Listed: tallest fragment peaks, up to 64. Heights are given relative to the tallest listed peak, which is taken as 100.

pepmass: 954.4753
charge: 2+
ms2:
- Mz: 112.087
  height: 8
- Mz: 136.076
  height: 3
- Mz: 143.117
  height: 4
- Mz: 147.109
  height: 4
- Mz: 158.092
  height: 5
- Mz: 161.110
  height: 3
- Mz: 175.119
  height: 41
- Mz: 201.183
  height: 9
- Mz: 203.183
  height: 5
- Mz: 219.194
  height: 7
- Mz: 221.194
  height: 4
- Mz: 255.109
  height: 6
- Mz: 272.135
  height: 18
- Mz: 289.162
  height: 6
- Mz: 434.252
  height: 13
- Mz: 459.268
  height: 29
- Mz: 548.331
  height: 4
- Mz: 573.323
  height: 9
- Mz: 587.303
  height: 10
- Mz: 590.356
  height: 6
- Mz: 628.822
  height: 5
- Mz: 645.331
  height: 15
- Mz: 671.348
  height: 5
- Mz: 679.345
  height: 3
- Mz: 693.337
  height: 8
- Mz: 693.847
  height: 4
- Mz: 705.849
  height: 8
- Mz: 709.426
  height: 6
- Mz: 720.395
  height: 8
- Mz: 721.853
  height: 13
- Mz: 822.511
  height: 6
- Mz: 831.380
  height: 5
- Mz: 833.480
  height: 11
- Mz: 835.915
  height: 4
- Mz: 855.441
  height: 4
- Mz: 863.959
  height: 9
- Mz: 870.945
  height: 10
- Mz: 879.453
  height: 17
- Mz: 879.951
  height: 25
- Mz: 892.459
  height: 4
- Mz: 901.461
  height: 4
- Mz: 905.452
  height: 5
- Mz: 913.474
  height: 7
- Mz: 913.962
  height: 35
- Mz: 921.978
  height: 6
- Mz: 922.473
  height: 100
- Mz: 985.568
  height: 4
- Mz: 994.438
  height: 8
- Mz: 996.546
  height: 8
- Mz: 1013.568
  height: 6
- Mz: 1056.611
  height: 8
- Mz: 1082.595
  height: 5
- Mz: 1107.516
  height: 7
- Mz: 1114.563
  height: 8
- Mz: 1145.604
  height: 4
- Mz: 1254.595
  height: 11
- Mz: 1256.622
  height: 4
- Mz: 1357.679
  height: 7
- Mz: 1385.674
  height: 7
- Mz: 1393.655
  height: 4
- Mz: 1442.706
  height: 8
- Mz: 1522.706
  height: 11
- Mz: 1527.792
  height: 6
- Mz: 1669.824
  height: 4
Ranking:
- [iTRAQ8plex]-ERFLYC[Carbamidomethyl]M[Oxidation]EGINR - almost certain
Modified residues: an iTRAQ 8-plex tag on the N-terminus, carbamidomethylation on C6 and oxidation on M7
Chemical formula: C75[13C]7H130N23[15N]O24S2
Theoretical neutral mass: 1906.9336 Da
Mass error: +1.3 ppm
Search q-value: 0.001
From protein: Ribulose bisphosphate carboxylase large chain (rbcL, Q9TK52)
Organism: Phaeodactylum tricornutum
Measured neutral mass: 1906.936 Da
Order not fixed by the main ion series: F3-Y5, M7-E8, G9-I10
Identified fragments: y1 (175.119); y2 (289.162); y4 (459.268); b1 (434.252); b2 (590.356); b5 (1013.568); b6²⁺ (587.303); y1-NH3 (158.092); y2-NH3 (272.135); y6-CH4SO (671.348); y7-CH4SO (831.380); y8-CH4SO (994.438); y10-CH4SO (1254.595); b2-NH3 (573.323); b3-NH3 (720.395); b4-NH3 (833.480); b5-NH3 (996.546); b8-CH4SO (1385.674); b9-CH4SO (1442.706); b11-CH4SO (1669.824); a3 (709.426); p-CH4SO²⁺ (922.473); immonium R-NH3 (112.087); immonium Y (136.076)

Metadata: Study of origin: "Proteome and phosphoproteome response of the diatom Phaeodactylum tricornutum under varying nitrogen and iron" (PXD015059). Biological source: Phaeodactylum tricornutum. Conditions of this sample: material: cells. Protease: trypsin. Measured on LTQ Orbitrap Velos.